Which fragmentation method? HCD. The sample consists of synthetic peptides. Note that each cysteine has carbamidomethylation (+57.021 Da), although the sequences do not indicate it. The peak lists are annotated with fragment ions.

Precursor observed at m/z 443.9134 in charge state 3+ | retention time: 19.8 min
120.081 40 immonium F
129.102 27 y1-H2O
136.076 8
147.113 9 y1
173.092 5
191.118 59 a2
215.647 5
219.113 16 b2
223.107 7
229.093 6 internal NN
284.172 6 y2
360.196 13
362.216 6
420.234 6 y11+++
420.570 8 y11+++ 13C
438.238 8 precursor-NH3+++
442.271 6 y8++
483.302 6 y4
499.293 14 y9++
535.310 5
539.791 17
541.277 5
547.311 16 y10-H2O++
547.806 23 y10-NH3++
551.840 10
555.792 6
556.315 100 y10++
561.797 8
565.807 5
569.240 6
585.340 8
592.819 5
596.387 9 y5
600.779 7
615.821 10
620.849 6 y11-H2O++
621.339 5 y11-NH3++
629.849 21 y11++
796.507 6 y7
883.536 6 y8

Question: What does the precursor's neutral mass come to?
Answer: That works out to 1328.718 Da: (m/z − 1.00728) × 3.

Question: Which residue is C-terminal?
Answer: The residue is lysine (K).

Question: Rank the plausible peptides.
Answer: {"AFNNSSILAKHK": "99%"}